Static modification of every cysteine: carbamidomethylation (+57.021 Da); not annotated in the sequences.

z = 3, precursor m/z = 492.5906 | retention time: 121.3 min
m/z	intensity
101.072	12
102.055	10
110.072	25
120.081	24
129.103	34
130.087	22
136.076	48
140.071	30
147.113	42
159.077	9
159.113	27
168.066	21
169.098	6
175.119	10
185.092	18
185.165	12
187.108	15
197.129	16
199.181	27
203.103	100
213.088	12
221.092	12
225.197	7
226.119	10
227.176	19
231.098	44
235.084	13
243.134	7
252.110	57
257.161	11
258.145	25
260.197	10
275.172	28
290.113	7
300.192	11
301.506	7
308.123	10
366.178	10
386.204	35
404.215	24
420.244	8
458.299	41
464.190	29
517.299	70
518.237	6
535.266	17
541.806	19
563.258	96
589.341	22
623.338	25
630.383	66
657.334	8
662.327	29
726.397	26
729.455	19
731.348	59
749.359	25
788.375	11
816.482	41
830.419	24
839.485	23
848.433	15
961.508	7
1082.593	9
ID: TEYGSVLHMPTLK - confident
PTMs: none | Molecular formula: C66H106N16O20S | Calculated monoisotopic mass: 1474.7490 Da | Precursor mass error: +0.7 ppm | Share of listed intensity explained: 34% | Protein match: Pleiotropic regulator 1 (PLRG1, A0A1L1RM96) | Protein positions: 50-62 | Measured neutral mass: 1474.750 Da | Residues whose order the peaks leave open: T1-E2, G4-V6, P10-T11
Ions assigned:
101.072	12	unknown
102.055	10	imm. E
110.072	25	imm. H
120.081	24	unknown
129.103	34	y1-H2O
130.087	22	y1-NH3
136.076	48	imm. Y
140.071	30	unknown
147.113	42	y1
159.077	9	unknown
159.113	27	unknown
168.066	21	unknown
169.098	6	unknown
175.119	10	unknown
185.092	18	unknown
185.165	12	unknown
187.108	15	unknown
197.129	16	unknown
199.181	27	unknown
203.103	100	a2
213.088	12	b2-H2O
221.092	12	unknown
225.197	7	unknown
226.119	10	unknown
227.176	19	unknown
231.098	44	b2
235.084	13	unknown
243.134	7	unknown
252.110	57	unknown
257.161	11	unknown
258.145	25	unknown
260.197	10	y2
275.172	28	unknown
290.113	7	int. YGS-H2O
300.192	11	int. SVL
301.506	7	unknown
308.123	10	int. YGS
366.178	10	unknown
386.204	35	unknown
404.215	24	unknown
420.244	8	y7^2+
458.299	41	y4
464.190	29	unknown
517.299	70	unknown
518.237	6	unknown
535.266	17	unknown
541.806	19	y10^2+
563.258	96	unknown
589.341	22	y5
623.338	25	y11^2+
630.383	66	unknown
657.334	8	unknown
662.327	29	unknown
726.397	26	y6
729.455	19	unknown
731.348	59	unknown
749.359	25	unknown
788.375	11	unknown
816.482	41	unknown
830.419	24	unknown
839.485	23	y7
848.433	15	unknown
961.508	7	unknown
1082.593	9	unknown

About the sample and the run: Enzyme: trypsin. Recorded with HCD fragmentation (instrument: Q Exactive).